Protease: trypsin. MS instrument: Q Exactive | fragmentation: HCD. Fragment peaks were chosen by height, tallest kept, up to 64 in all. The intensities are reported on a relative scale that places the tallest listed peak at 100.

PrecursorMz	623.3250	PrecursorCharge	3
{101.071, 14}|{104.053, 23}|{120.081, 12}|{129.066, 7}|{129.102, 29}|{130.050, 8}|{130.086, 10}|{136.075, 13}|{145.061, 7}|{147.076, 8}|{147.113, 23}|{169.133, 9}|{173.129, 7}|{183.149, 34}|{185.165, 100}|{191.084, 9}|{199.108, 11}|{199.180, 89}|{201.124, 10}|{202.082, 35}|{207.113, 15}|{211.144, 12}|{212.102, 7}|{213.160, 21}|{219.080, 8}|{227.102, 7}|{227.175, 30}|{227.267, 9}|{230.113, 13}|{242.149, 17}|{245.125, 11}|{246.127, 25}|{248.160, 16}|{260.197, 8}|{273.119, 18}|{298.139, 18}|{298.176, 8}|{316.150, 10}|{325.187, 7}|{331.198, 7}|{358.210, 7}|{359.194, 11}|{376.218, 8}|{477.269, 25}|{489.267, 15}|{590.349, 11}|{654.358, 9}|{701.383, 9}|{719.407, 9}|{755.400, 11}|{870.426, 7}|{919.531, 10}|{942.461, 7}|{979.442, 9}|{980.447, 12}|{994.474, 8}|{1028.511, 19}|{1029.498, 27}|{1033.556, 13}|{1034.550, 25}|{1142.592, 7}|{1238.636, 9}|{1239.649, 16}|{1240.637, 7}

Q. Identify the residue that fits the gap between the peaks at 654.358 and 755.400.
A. The residue matching the gap of 101.042 is threonine (T), residue mass 101.048.

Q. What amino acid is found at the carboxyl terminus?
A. Lysine (K)

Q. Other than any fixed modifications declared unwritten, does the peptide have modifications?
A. Negative.

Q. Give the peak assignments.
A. immonium Q (101.071) | immonium M (104.053) | y1-H2O+ (129.102) | y1-NH3+ (130.086) | y1+ (147.113) | a2+ (199.180) | internal SGG (202.082) | b2+ (227.175) | y2+ (260.197) | internal SGGA (273.119) | internal PLS (298.176) | y5+ (654.358) | y6+ (755.400) | y7+ (870.426) | y9+ (1028.511) | y11+ (1238.636)

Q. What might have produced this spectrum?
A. IIMSGGAPLSADTHEQIK
Reliability: very high, 99%
Could also be: -

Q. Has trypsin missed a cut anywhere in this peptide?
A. Zero.

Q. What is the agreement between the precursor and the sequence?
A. The computed m/z is 623.3243; the error is therefore +1.2 ppm.

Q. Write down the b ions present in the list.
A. b2.

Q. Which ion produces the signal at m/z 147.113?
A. m/z 147.113 is due to y1+, that is, the last residue (K), charge 1+.